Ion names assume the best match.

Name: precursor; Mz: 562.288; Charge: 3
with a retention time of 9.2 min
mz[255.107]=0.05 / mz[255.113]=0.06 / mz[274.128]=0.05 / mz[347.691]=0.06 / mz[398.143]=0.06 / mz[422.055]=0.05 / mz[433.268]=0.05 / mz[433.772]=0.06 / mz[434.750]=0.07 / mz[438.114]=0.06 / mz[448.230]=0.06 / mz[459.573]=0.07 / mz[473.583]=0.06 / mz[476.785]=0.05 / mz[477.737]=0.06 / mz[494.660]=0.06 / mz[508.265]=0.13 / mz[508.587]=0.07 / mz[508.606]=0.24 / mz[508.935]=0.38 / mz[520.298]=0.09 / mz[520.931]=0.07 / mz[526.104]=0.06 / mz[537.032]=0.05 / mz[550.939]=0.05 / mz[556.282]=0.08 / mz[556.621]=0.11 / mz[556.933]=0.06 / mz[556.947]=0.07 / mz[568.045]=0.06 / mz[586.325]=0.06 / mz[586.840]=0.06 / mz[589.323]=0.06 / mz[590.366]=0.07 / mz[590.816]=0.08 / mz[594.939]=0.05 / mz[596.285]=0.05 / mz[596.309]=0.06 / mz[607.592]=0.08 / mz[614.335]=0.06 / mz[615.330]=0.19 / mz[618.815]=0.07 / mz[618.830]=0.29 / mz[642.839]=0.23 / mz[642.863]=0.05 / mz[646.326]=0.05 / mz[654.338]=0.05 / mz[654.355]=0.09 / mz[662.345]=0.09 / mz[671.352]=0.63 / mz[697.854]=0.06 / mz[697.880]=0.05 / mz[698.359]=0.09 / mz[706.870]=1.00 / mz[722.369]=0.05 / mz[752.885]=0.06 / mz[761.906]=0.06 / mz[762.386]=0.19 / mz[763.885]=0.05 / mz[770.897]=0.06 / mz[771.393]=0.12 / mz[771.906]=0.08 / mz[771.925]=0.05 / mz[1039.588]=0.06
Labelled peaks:
590.37 y5
433.27 y7++ +FK
476.79 y8++ +S
1039.59 y9 +S
520.30 y9++
614.34 y11++ +GM
642.84 y12++ +G
671.35 y13++ +G
706.87 y14++ +A
770.90 y15++ +Q
662.35 y13-H2O++
697.85 y14-H2O++
698.36 y14-NH3++
761.91 y15-H2O++
762.39 y15-NH3++
255.11 b3-H2O
556.28 prec-H2O+++
556.62 prec-NH3+++
Rank 1: GSQAGGGMSSFKTRVKS 99%
PTMs: none
Elemental formula: C69H117N23O24S
Theoretical neutral mass: 1683.8363 Da
Bond coverage: 9 of 16
Protein: Seminal vesicle secretory protein 5 (Svs5, P30933)
Residues: 102-118
Species: Mus musculus
Measured neutral mass: 1683.842 Da
Order not shown by the fragments: G1-S2, G7-M8, F11-K12, T13-S17

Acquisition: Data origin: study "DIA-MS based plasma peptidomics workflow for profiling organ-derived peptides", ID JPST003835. The sample comes from Mus musculus. Conditions of this sample: material: muscle; extract: endogenous peptide extract. Proteolytic digestion was not part of the sample preparation. Measurements were performed with timsTOF HT as the instrument.